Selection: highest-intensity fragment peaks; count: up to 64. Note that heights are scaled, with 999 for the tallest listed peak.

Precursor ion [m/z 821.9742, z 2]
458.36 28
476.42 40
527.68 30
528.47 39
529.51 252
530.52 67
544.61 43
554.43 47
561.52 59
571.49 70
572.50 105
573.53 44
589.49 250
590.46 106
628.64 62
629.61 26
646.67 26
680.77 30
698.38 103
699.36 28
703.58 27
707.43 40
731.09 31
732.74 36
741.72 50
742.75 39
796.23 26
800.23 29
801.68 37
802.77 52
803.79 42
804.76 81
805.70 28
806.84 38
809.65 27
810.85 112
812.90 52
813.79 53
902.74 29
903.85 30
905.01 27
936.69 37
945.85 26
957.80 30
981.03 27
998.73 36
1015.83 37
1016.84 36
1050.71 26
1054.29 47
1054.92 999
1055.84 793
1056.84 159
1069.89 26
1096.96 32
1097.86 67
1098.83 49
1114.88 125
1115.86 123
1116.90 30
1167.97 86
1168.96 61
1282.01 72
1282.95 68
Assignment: TFLNLPSEIVPATLK (secure, 99%)
PTMs: none
Precursor mass error: -0.2 ppm
Backbone bonds with an ion: 9 of 14
Protein: Plectin/eS10 N-terminal domain-containing protein (SELMODRAFT_37555, D8RD32)
Location: 78-92
Organism: Selaginella moellendorffii
Observed mass: 1641.934 Da
Matched peaks:
529.51 → y5
628.64 → y6
741.72 → y7
957.80 → y9
1054.92 → y10
1167.97 → y11
1282.01 → y12
698.38 → y13^2
476.42 → b4
589.49 → b5
902.74 → b8
1015.83 → b9
1114.88 → b10
1282.95 → b12
458.36 → b4-18
571.49 → b5-18
572.50 → b5-17
998.73 → b9-17
1097.86 → b10-17
561.52 → a5
530.52 → y5 iso1
573.53 → b5-17 iso1
590.46 → b5 iso1
629.61 → y6 iso1
1055.84 → y10 iso1
1098.83 → b10-17 iso1
1168.96 → y11 iso1

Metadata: The sample comes from Selaginella moellendorffii. Experimental condition: run type: fraction series; material: green tissue; extract: native protein extract, size exclusion chromatography; fraction: SEC fraction 20. The proteins had been digested by trypsin. The instrument in this experiment was Orbitrap Fusion Lumos. Fragment masses are of low resolution, good to about 0.5 m/z.